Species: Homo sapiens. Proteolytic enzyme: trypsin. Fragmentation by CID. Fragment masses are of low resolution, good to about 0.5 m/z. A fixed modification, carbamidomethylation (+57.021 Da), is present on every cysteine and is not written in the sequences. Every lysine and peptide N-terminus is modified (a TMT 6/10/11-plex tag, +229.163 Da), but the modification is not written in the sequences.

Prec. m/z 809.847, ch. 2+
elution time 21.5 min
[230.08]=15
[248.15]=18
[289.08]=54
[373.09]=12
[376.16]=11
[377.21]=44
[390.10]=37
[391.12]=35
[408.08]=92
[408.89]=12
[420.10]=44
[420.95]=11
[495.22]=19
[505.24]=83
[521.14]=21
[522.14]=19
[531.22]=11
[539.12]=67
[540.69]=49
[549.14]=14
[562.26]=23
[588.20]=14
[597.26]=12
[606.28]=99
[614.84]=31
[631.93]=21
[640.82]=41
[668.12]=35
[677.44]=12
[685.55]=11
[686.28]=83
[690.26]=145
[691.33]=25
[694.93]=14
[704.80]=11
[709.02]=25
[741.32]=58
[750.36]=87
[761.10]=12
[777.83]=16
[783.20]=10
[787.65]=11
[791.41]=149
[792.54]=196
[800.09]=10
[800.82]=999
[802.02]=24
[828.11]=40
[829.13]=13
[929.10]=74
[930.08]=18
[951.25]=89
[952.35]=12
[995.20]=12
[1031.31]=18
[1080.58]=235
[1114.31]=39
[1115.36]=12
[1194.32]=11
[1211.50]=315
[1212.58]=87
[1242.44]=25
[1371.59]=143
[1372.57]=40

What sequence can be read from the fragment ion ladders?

The precursor is at m/z 809.847, its charge is 2+, and its neutral mass is 1617.679 Da.

y series read C-terminus first; origin at water plus a proton (19.018):
y(n) 408.08: +389.06 = a stretch that the mass alone does not identify
y(n) 539.12: +131.04 = M
y(n) 668.12: +129.00 = E
y(n) 828.11: +159.99 = C(+57.02)
y(n) 1114.31: +286.20 = a stretch that the mass alone does not identify
y(n) 1242.44: +128.13 = Q
Step from the last y ion to MH+: 376.25 = F with the terminal +229.16

b series, N-terminal end first, starting from the mass of a proton (1.007):
b1 377.21: +376.20 = F with the terminal +229.16
b2 505.24: +128.03 = Q
b3 562.26: +57.02 = G
b4 690.26: +128.00 = Q
b5 791.41: +101.15 = T
b6 951.25: +159.84 = C(+57.02)
b7 1080.58: +129.33 = E
b8 1211.50: +130.92 = M
b9 1371.59: +160.09 = C(+57.02)
Last b ion to whole peptide (MH+, less water): 229.09 = a mass that would fit D + N, or Q + T

That gives FQGQTCEMC<229.09>; these steps do not settle the rest.

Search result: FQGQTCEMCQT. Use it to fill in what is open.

229.09: QT, 229.106 by calculation
Whole peptide: calculated 1617.679 Da, measured 1617.679.

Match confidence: 99%
Assigned peaks:
- 800.82: p-H2O++
- 1211.50: b(8)
- 1080.58: b(7)
- 791.41: b(5)
- 690.26: b(4)
- 1371.59: b(9)
- 408.08: y(3)
- 951.25: b(6)
- 1212.58: b(8) 13C
- 505.24: b(2)
- 539.12: y(4)
- 377.21: b(1)
- 828.11: y(6)
- 1372.57: b(9) 13C
- 1114.31: y(9)
- 390.10: y(3)-H2O
- 668.12: y(5)
- 1242.44: y(10)
- 691.33: b(4) 13C
- 562.26: b(3)
- 521.14: y(4)-H2O
- 829.13: y(6) 13C
- 952.35: b(6) 13C
- 1115.36: y(9) 13C
- 408.89: y(3) 13C